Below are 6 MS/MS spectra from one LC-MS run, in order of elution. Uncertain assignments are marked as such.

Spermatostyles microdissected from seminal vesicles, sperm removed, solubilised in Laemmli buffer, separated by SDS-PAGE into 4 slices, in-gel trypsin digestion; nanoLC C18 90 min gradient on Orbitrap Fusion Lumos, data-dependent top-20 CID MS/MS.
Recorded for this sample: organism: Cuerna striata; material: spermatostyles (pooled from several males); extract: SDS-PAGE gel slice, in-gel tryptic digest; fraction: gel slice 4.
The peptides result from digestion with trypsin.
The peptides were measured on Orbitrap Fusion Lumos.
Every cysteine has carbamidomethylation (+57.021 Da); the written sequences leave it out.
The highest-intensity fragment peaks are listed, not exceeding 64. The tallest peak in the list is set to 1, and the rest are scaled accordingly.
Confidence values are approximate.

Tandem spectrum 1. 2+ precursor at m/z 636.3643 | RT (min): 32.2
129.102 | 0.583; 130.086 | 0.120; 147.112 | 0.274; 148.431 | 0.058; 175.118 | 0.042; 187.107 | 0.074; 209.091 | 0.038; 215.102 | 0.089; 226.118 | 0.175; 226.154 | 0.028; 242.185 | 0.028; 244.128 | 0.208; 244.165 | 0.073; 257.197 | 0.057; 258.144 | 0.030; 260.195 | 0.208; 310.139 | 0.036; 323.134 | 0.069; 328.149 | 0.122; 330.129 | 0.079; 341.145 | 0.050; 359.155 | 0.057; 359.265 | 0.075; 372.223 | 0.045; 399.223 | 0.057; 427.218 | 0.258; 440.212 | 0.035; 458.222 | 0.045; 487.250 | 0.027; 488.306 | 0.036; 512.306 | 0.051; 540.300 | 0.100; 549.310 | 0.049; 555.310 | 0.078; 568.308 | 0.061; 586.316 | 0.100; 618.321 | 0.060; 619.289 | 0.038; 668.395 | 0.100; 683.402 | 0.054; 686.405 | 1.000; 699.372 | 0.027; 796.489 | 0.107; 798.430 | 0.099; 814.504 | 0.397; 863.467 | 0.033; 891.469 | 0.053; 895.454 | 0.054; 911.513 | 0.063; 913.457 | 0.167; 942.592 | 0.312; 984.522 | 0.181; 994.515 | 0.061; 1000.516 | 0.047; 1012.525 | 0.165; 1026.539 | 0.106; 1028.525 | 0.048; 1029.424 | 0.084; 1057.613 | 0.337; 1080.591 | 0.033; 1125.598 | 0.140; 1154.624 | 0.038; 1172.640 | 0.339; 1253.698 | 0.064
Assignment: VDDKKPTEVLK, 99%
Protein: Uncharacterized protein (g.30520, A0A1B6EWJ2)
What each peak is:
ion	m/z
y1	147.112
y2	260.195
y3	359.265
y4	488.306
y6	686.405
y7	814.504
y8	942.592
y9	1057.613
y10	1172.640
b2	215.102
b3	330.129
b4	458.222
b5	586.316
b8	913.457
b9	1012.525
b10	1125.598
y1-H2O	129.102
y1-NH3	130.086
y2-H2O	242.185
y6-H2O	668.395
y7-H2O	796.489
b4-H2O	440.212
b5-H2O	568.308
b8-H2O	895.454
b9-H2O	994.515
a2	187.107
internal KP	226.154
internal DK	244.128
internal KK	257.197
internal PTE-H2O	310.139
internal PTE	328.149
internal DDK	359.155
internal DKK	372.223
internal PTEV	427.218
internal DDKK	487.250
internal PTEVL	540.300

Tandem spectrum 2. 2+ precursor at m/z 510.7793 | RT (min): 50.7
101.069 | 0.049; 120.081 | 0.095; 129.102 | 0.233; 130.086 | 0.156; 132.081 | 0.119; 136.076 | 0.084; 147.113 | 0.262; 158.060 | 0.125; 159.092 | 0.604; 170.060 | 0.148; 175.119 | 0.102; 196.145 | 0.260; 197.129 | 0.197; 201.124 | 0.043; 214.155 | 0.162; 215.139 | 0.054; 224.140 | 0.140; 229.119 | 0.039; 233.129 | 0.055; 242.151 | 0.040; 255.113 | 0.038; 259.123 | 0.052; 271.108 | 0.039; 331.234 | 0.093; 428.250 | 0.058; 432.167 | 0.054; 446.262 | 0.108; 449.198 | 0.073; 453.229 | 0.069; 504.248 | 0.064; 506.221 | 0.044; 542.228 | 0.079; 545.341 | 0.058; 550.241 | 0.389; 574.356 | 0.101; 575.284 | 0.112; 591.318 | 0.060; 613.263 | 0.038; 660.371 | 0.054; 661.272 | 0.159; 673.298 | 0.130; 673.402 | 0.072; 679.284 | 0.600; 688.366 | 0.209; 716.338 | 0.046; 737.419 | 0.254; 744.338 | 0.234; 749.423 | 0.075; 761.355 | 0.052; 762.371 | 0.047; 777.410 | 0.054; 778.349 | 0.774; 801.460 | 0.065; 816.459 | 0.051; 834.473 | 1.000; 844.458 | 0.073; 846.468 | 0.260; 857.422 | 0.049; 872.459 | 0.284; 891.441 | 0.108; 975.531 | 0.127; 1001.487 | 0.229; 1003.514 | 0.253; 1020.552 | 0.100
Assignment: WPYKDAIK, 99%
Protein: DJ-1/PfpI domain-containing protein (g.25156, A0A1B6FG62)
What each peak is:
ion	m/z
y1	147.113
y3	331.234
y4	446.262
y5	574.356
y6	737.419
y7	834.473
b6	761.355
y1-H2O	129.102
y1-NH3	130.086
y4-H2O	428.250
y7-H2O	816.459
b5-NH3	673.298
b6-NH3	744.338
b7-NH3	857.422
precursor	1020.552
internal PYKD	504.248
internal PYKDA	575.284
internal PYKDAI	688.366
immonium Y	136.076
immonium W	159.092

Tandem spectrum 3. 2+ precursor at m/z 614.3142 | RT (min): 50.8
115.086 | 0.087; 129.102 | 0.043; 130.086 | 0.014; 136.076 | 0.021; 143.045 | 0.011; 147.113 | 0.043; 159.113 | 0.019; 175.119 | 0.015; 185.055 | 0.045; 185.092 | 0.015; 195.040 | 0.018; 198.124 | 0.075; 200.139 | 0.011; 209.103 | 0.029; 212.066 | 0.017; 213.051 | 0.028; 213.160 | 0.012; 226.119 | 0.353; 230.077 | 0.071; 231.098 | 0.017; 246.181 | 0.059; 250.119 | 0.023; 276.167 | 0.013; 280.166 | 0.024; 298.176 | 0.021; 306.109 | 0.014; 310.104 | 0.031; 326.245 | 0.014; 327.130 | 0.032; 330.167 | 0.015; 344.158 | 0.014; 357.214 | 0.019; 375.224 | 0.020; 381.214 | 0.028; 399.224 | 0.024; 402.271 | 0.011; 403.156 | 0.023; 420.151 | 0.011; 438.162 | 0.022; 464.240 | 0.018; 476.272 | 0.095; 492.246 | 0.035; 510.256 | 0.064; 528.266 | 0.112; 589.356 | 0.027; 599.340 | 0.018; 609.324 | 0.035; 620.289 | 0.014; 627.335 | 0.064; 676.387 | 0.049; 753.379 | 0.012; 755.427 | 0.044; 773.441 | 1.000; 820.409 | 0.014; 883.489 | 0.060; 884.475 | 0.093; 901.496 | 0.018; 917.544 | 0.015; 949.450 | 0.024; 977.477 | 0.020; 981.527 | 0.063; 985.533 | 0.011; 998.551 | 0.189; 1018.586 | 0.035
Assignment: DNPQPSITEVK, 99%
Protein: TspO/MBR-related protein (g.23953, A0A1B6GB01)
What each peak is:
ion	m/z
y1	147.113
y2	246.181
y3	375.224
y4	476.272
y5	589.356
y6	676.387
y7	773.441
y8	901.496
y9	998.551
b2	230.077
b3	327.130
y1-H2O	129.102
y1-NH3	130.086
y3-H2O	357.214
y7-H2O	755.427
y8-H2O	883.489
y8-NH3	884.475
y9-NH3	981.527
b2-H2O	212.066
b2-NH3	213.051
b3-NH3	310.104
b4-NH3	438.162
internal PS	185.092
internal PQ-CO	198.124
internal PQ	226.119
internal TE	231.098
internal PSI-H2O	280.166
internal PSI	298.176
internal TEV	330.167
internal PSIT	399.224
internal PSITE	528.266
internal PSITEV	627.335

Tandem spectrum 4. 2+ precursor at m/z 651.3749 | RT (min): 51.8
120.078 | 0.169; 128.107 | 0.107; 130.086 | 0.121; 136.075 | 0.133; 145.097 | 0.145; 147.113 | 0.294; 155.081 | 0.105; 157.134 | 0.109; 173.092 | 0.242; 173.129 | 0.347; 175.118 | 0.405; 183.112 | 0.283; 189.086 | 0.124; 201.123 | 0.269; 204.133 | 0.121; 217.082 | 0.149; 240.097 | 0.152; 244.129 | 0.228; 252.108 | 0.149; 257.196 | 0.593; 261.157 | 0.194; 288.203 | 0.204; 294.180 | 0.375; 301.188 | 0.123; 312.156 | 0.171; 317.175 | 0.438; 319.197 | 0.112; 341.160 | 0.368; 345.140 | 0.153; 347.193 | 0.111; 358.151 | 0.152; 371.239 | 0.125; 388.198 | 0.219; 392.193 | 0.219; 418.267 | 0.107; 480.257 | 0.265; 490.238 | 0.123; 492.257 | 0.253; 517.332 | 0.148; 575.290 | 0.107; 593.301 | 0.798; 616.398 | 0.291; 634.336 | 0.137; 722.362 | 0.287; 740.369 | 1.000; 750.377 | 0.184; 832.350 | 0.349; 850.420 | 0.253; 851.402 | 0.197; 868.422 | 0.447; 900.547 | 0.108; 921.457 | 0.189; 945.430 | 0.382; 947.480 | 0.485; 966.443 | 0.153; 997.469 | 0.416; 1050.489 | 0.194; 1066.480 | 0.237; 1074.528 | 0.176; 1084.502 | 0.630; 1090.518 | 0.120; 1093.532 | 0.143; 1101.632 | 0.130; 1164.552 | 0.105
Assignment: VTSNGNIVVVTAK, 90%
Protein: SHSP domain-containing protein (g.19458, A0A1B6FGQ6)
What each peak is:
ion	m/z
y1	147.113
y3	319.197
y4	418.267
y5	517.332
y6	616.398
y9	900.547
y11	1101.632
b2	201.123
y1-NH3	130.086
y3-H2O	301.188
b2-H2O	183.112
a2	173.129

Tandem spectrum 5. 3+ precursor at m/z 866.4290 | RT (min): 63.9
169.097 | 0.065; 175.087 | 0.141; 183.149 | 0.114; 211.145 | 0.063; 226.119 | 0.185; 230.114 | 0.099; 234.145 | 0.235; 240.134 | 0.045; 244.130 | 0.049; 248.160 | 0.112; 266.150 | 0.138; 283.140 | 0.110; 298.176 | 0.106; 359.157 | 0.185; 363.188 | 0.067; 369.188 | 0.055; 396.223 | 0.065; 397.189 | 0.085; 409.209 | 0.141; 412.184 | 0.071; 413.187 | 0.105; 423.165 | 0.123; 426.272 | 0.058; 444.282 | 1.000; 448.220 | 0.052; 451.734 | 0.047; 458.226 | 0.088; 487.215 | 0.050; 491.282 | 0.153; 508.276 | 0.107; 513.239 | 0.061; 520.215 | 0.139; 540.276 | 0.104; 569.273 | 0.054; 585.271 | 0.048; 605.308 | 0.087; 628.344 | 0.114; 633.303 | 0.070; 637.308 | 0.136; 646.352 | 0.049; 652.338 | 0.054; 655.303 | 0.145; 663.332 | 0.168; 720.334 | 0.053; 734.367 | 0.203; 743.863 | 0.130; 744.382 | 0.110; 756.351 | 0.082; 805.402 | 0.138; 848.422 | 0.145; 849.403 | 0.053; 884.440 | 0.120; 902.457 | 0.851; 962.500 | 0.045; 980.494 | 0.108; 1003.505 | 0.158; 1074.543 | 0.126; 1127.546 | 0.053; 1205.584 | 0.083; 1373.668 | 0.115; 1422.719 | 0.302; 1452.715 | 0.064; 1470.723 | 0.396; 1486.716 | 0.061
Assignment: ASLGPQLGAQGM(ox)PPAMATPAAGDKDTK, 60%; ASIGPQLGAQGM(ox)PPAMATPAAGDKDTK, 30%
I/L variants: identical fragment masses.
What each peak is (first sequence):
ion	m/z
y2	248.160
y3	363.188
y4	491.282
y6	663.332
y7	734.367
y8	805.402
y9	902.457
y9(2+)	451.734
y10	1003.505
y11	1074.543
y12	1205.584
y14	1373.668
y15	1470.723
b12	1127.546
y9-H2O	884.440
y15-H2O	1452.715
b11-H2O	962.500
internal PAA	240.134
internal PPA	266.150
internal GPQ	283.140
internal DKD	359.157
internal LGPQ	396.223
internal PPAM	397.189
internal PAAGD	412.184
internal M(ox)PPA	413.187
internal PAAGDK	540.276
internal PPAMAT	569.273

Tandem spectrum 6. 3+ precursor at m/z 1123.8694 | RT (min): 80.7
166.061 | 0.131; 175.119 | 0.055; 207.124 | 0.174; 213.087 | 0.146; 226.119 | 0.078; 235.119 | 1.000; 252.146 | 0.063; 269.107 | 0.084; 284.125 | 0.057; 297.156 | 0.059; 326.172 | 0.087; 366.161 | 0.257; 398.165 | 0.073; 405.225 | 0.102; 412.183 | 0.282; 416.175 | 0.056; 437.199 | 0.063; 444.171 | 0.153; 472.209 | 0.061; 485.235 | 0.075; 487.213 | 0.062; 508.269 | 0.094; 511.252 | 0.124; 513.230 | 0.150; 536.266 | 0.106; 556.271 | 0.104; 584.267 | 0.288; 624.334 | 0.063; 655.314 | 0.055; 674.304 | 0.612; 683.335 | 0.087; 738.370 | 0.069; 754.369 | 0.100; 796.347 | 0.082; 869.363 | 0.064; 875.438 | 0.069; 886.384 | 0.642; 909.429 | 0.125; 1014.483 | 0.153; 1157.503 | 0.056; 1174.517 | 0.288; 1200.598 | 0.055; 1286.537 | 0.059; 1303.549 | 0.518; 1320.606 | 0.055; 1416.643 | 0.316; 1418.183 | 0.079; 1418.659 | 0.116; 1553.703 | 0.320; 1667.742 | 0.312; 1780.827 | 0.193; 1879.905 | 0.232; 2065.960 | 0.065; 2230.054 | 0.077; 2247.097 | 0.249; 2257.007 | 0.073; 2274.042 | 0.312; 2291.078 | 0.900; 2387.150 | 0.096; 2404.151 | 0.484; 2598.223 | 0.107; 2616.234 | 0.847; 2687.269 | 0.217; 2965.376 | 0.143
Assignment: AVPHMFAPDIPQADVINHLECKPDTTHCR, 99%
Protein: Uncharacterized protein (g.25157, A0A1B6EMT4)
What each peak is:
ion	m/z
y1	175.119
y3	472.209
y5	674.304
y7	886.384
y8	1014.483
y9	1174.517
y10	1303.549
y11	1416.643
y12	1553.703
y13	1667.742
y14	1780.827
y15	1879.905
y17	2065.960
y19	2291.078
y20	2404.151
y22	2616.234
y23	2687.269
y25	2965.376
b4	405.225
b5	536.266
b6	683.335
b7	754.369
y7-NH3	869.363
y10-NH3	1286.537
y19-NH3	2274.042
y20-NH3	2387.150
y22-H2O	2598.223
a5	508.269
internal PH-CO	207.124
internal PD	213.087
internal PQ	226.119
internal PH	235.119
internal HM	269.107
internal APD	284.125
internal PQA	297.156
internal PDI	326.172
internal PHM	366.161
internal PQAD	412.183
internal HMF	416.175
internal HMFA	487.213
internal PQADV	511.252
internal PHMF	513.230
internal PHMFA	584.267
internal PQADVI	624.334